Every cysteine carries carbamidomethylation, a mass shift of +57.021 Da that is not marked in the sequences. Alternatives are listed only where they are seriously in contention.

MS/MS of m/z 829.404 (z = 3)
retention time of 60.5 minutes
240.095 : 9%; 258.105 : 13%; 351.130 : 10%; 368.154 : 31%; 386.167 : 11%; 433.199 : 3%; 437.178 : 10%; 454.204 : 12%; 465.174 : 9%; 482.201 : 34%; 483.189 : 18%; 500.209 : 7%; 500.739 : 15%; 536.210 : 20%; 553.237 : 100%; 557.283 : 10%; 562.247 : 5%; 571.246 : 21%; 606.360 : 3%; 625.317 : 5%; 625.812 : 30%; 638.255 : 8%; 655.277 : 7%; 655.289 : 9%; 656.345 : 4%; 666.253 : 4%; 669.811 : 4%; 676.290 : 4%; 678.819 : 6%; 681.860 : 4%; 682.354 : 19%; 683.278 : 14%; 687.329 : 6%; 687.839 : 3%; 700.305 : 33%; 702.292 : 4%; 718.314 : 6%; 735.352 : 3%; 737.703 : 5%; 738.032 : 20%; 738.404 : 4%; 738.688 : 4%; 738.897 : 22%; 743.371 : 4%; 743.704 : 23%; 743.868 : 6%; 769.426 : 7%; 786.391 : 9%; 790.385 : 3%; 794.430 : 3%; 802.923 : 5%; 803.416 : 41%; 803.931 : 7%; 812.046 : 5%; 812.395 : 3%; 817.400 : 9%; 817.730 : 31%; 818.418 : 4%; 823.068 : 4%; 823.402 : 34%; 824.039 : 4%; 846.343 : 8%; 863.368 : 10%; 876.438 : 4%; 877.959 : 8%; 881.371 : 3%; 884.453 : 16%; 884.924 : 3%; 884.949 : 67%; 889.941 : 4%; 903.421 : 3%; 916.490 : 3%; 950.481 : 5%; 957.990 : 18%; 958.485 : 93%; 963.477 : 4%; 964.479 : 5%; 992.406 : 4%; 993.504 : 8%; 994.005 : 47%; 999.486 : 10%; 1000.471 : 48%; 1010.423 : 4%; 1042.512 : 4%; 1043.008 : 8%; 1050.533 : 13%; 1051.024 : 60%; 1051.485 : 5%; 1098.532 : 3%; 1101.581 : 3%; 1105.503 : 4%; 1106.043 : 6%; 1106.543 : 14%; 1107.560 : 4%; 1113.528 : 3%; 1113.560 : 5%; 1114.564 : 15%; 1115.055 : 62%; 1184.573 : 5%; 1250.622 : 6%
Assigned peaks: 240.095 b2-H2O, 258.105 b2, 368.154 b3-H2O, 386.167 b3, 433.199 y3, 482.201 b4-H2O, 483.189 b4-NH3, 500.209 b4, 500.739 y8++, 553.237 b5-H2O, 557.283 y9++, 562.247 y4, 571.246 b5, 625.812 y10++, 676.290 y5, 678.819 b11-NH3++, 682.354 y11++, 687.329 b11++, 700.305 b6-H2O, 718.314 b6, 735.352 b12-NH3++, 738.897 y12++, 743.704 y18+++, 743.868 b12++, 786.391 y19+++, 803.416 y13++, 823.402 prec-H2O+++, 863.368 b7-H2O, 876.438 y14-NH3++, 881.371 b7, 884.949 y14++, 903.421 y7, 958.485 y15++, 992.406 b8-H2O, 994.005 y16++, 1000.471 y8, 1010.423 b8, 1042.512 y17-NH3++, 1043.008 y17-NH3++ iso1, 1051.024 y17++, 1105.503 b9-H2O, 1106.043 y18-H2O++, 1106.543 y18-NH3++, 1113.560 y9, 1115.055 y18++, 1250.622 y10
Leading candidate: EQQNAFYEILHLPNLNEEQ[+0.9840]R (high, 90%); EQQNAFYEILHLPNLN[+0.9840]EEQR (very low, 5%)
The peaks do not settle the modification site.
Monoisotopic mass: 2485.1874 Da; Matched intensity: 71%; From protein: Immunoglobulin G-binding protein A (spa, P38507); Residues: 219-238; Order not fixed by the main ion series: N14-L15, E18-R20

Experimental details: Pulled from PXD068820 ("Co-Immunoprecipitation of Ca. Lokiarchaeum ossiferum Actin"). Source organism: Candidatus Lokiarchaeum ossiferum. Protease used: trypsin. The peptides were measured on timsTOF HT.